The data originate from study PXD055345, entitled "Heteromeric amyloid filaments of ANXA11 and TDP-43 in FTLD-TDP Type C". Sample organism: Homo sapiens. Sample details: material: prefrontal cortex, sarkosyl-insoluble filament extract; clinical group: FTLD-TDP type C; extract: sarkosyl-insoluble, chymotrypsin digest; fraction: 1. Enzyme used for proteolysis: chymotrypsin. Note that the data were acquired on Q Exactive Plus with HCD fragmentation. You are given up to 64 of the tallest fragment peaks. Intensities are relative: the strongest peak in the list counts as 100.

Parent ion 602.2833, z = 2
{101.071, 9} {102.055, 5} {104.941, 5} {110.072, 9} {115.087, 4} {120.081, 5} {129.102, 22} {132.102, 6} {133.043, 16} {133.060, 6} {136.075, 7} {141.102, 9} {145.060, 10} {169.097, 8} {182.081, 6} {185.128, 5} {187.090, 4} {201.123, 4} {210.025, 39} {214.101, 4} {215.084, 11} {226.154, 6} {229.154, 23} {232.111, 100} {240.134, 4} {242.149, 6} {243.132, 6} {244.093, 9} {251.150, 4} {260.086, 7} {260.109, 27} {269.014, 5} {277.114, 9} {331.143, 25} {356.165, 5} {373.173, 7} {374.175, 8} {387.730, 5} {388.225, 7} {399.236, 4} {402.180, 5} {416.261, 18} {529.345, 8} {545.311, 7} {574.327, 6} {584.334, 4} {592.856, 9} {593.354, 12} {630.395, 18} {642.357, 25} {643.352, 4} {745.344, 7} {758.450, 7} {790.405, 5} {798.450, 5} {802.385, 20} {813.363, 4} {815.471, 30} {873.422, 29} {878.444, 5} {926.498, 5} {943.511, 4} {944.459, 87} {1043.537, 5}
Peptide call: C[Carbamidomethyl]VAAC[Carbamidomethyl]PRQEL
Certainty: 0.99
Modified residues: carbamidomethylation on C1 and carbamidomethylation on C5; Error: -1.3 ppm; Intensity explained: 48%; Bonds covered: 7 of 9; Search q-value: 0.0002; Protein's organism: Homo sapiens; Neutral mass: 1202.552 Da; Stretches of unproven order: R7-E9
Peak annotations: 101.071 = immonium Q, 102.055 = immonium E, 132.102 = y1, 133.043 = a1, 232.111 = a2, 242.149 = int(VAA), 243.132 = y2-H2O, 260.109 = b2, 331.143 = b3, 402.180 = b4, 545.311 = y4, 642.357 = y5, 802.385 = y6, 873.422 = y7, 944.459 = y8, 1043.537 = y9